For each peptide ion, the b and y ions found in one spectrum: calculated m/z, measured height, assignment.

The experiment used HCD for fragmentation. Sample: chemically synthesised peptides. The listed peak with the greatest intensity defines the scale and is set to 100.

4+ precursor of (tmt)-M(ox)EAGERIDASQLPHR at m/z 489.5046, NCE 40
pico 156.593 intens. 2 "y2++"; pico 175.119 intens. 52 "y1"; pico 205.119 intens. 17 "y3++"; pico 312.178 intens. 20 "y2"; pico 377.206 intens. 5 "b1"
pico 409.231 intens. 100 "y3"; pico 460.229 intens. 3 "b6++"; pico 506.248 intens. 7 "b2"; pico 522.315 intens. 12 "y4"; pico 574.284 intens. 30 "b8++"
pico 577.285 intens. 3 "b3"; pico 609.803 intens. 13 "b9++"; pico 650.373 intens. 3 "y5"; pico 653.319 intens. 13 "b10++"; pico 661.352 intens. 1 "y11++"
pico 689.863 intens. 1 "y12++"; pico 717.348 intens. 7 "b11++"; pico 763.349 intens. 2 "b5"; pico 808.442 intens. 1 "y7"

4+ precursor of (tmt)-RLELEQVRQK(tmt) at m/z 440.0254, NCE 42
pico 193.639 intens. 21 "b1++"; pico 314.703 intens. 34 "b3++"; pico 330.721 intens. 8 "y3++"; pico 371.245 intens. 14 "b4++"; pico 376.276 intens. 100 "y1"
pico 380.256 intens. 9 "y4++"; pico 435.766 intens. 64 "b5++"; pico 444.285 intens. 43 "y5++"; pico 499.795 intens. 53 "b6++"; pico 504.334 intens. 29 "y2"
pico 508.806 intens. 28 "y6++"; pico 549.329 intens. 11 "b7++"; pico 565.348 intens. 20 "y7++"; pico 629.869 intens. 12 "y8++"; pico 686.411 intens. 10 "y9++"
pico 870.525 intens. 11 "b5"

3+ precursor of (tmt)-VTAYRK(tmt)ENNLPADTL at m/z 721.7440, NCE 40
pico 132.102 intens. 37 "y1"; pico 233.150 intens. 48 "y2"; pico 329.239 intens. 57 "b1"; pico 348.177 intens. 3 "y3"; pico 410.748 intens. 5 "b5++"
pico 430.286 intens. 28 "b2"; pico 501.323 intens. 47 "b3"; pico 516.266 intens. 24 "y5"; pico 589.377 intens. 3 "b6++"; pico 629.350 intens. 3 "y6"
pico 653.898 intens. 15 "b7++"; pico 664.387 intens. 18 "b4"; pico 672.372 intens. 6 "y10++"; pico 710.919 intens. 24 "b8++"; pico 750.423 intens. 5 "y11++"
pico 767.941 intens. 100 "b9++"; pico 820.488 intens. 7 "b5"; pico 824.483 intens. 16 "b10++"; pico 873.009 intens. 5 "b11++"; pico 966.041 intens. 13 "b13++"

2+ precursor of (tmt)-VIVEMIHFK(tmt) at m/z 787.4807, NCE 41
pico 329.239 intens. 100 "b1"; pico 376.276 intens. 57 "y1"; pico 442.323 intens. 58 "b2"; pico 523.344 intens. 49 "y2"; pico 541.391 intens. 23 "b3"
pico 660.403 intens. 37 "y3"; pico 670.434 intens. 72 "b4"; pico 801.474 intens. 44 "b5"; pico 904.528 intens. 6 "y5"; pico 914.558 intens. 19 "b6"
pico 1033.570 intens. 6 "y6"; pico 1051.617 intens. 4 "b7"; pico 1132.639 intens. 5 "y7"; pico 1198.686 intens. 2 "b8"; pico 1245.723 intens. 3 "y8"

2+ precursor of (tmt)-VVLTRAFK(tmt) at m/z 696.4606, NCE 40
pico 329.239 intens. 100 "b1"; pico 375.745 intens. 2 "y4++"; pico 376.276 intens. 59 "y1"; pico 399.774 intens. 8 "b5++"; pico 426.269 intens. 5 "y5++"
pico 428.307 intens. 83 "b2"; pico 435.292 intens. 3 "b6++"; pico 482.811 intens. 7 "y6++"; pico 508.826 intens. 3 "b7++"; pico 523.344 intens. 37 "y2"
pico 532.345 intens. 9 "y7++"; pico 541.391 intens. 49 "b3"; pico 594.381 intens. 48 "y3"; pico 642.439 intens. 22 "b4"; pico 750.482 intens. 8 "y4"
pico 798.540 intens. 22 "b5"; pico 851.530 intens. 15 "y5"; pico 869.577 intens. 4 "b6"; pico 964.614 intens. 25 "y6"; pico 1016.645 intens. 11 "b7"
pico 1063.682 intens. 53 "y7"

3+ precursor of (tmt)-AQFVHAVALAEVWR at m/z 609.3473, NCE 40
pico 175.119 intens. 17 "y1"; pico 301.207 intens. 11 "b1"; pico 361.198 intens. 5 "y2"; pico 406.734 intens. 61 "b5++"; pico 429.266 intens. 47 "b2"
pico 442.253 intens. 28 "b6++"; pico 460.267 intens. 15 "y3"; pico 491.787 intens. 9 "b7++"; pico 527.306 intens. 12 "b8++"; pico 576.334 intens. 95 "b3"
pico 589.309 intens. 9 "y4"; pico 660.346 intens. 20 "y5"; pico 675.403 intens. 100 "b4"; pico 773.430 intens. 17 "y6"; pico 844.468 intens. 32 "y7"
pico 943.536 intens. 31 "y8"; pico 1014.573 intens. 31 "y9"; pico 1151.632 intens. 6 "y10"

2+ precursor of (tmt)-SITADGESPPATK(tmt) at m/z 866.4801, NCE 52
pico 317.202 intens. 100 "b1"; pico 376.276 intens. 19 "y1"; pico 430.286 intens. 28 "b2"; pico 477.323 intens. 14 "y2"; pico 531.334 intens. 21 "b3"
pico 548.361 intens. 5 "y3"; pico 602.371 intens. 8 "b4"; pico 645.413 intens. 18 "y4"; pico 717.398 intens. 20 "b5"; pico 742.466 intens. 5 "y5"
pico 774.419 intens. 8 "b6"; pico 903.462 intens. 4 "b7"; pico 990.494 intens. 1 "b8"

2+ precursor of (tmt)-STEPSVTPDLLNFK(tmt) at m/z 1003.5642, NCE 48
pico 317.202 intens. 96 "b1"; pico 376.276 intens. 53 "y1"; pico 418.250 intens. 68 "b2"; pico 523.344 intens. 35 "y2"; pico 547.292 intens. 100 "b3"
pico 637.387 intens. 23 "y3"; pico 638.379 intens. 4 "y9++"; pico 644.345 intens. 18 "b4"; pico 731.377 intens. 45 "b5"; pico 750.471 intens. 8 "y4"
pico 830.446 intens. 17 "b6"; pico 863.555 intens. 5 "y5"; pico 931.493 intens. 6 "b7"; pico 978.582 intens. 1 "y6"; pico 1075.635 intens. 3 "y7"
pico 1143.573 intens. 6 "b9"

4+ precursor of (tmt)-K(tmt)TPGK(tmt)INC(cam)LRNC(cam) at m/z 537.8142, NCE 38
pico 179.048 intens. 98 "y1"; pico 225.100 intens. 3 "y3++"; pico 293.091 intens. 21 "y2"; pico 294.218 intens. 75 "b1++"; pico 344.742 intens. 100 "b2++"
pico 400.607 intens. 47 "b5+++"; pico 421.779 intens. 9 "b4++"; pico 438.302 intens. 40 "b6+++"; pico 449.193 intens. 12 "y3"; pico 476.316 intens. 91 "b7+++"
pico 529.660 intens. 84 "b8+++"; pico 562.277 intens. 18 "y4"; pico 567.355 intens. 52 "b9+++"; pico 587.428 intens. 13 "b1"; pico 619.388 intens. 8 "b10+++"
pico 653.850 intens. 6 "y8++"; pico 682.360 intens. 13 "y9++"; pico 730.887 intens. 94 "y10++"; pico 781.411 intens. 20 "y11++"; pico 793.986 intens. 6 "b8++"
pico 836.350 intens. 26 "y6"; pico 949.434 intens. 12 "y7"

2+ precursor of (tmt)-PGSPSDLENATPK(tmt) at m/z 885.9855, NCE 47
pico 327.223 intens. 3 "b1"; pico 376.276 intens. 43 "y1"; pico 384.244 intens. 45 "b2"; pico 471.276 intens. 53 "b3"; pico 473.328 intens. 100 "y2"
pico 574.376 intens. 6 "y3"; pico 645.413 intens. 2 "y4"; pico 655.361 intens. 5 "b5"; pico 759.456 intens. 2 "y5"; pico 770.388 intens. 54 "b6"
pico 883.472 intens. 7 "b7"; pico 1012.515 intens. 7 "b8"; pico 1126.558 intens. 7 "b9"; pico 1197.595 intens. 1 "b10"

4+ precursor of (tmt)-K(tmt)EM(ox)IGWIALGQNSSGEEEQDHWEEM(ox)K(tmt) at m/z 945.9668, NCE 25
pico 666.891 intens. 67 "b7++"; pico 702.410 intens. 67 "b8++"; pico 758.952 intens. 100 "b9++"; pico 1132.982 intens. 100 "y17++"; pico 1225.042 intens. 67 "y19++"